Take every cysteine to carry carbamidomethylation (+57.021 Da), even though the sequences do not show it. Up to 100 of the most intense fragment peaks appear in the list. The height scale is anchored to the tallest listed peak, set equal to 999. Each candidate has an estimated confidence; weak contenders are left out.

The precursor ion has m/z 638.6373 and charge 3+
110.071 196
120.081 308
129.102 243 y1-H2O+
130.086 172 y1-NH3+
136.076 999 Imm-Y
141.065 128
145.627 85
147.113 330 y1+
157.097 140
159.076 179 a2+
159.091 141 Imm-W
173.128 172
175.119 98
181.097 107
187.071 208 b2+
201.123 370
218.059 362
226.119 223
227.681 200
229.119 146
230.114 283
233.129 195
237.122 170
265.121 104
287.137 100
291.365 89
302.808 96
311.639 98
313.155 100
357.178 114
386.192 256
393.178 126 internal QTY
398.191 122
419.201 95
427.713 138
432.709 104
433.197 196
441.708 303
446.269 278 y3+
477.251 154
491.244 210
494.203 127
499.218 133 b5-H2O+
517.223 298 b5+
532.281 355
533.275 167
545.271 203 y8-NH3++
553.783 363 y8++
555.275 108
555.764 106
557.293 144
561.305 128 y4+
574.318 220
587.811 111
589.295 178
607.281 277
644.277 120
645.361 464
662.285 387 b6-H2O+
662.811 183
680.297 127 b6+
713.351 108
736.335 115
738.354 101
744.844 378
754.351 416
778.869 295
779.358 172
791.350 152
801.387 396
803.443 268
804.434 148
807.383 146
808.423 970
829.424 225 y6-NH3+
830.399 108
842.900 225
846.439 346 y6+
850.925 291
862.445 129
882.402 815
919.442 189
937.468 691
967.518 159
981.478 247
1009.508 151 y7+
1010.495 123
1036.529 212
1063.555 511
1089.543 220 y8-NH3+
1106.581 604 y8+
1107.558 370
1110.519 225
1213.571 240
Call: ADTQTYQPYNK(+43.01)DWIK
Confidence: 90%
Modified residues: carbamylation on K11; Molecular formula: C86H124N22O28; Calculated mass: 1912.8955 Da; Precursor error: -2.9 ppm; Matched intensity: 27%; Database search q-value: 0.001; Source protein: Enhancer of rudimentary homolog (ERH, P84090); Species: Homo sapiens; Order not fixed by the main ion series: A1-D2, T3-T5, N10-K11, W13-I14

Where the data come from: organism=Homo sapiens. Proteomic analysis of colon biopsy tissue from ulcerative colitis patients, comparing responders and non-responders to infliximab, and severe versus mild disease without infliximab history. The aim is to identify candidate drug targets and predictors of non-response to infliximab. Experimental condition: material: colon biopsy tissue; clinical group: severe ulcerative colitis; treatment: none (no infliximab history). The proteins had been digested by trypsin. The mass spectrometer used was Orbitrap Exploris 480, with HCD as the fragmentation method.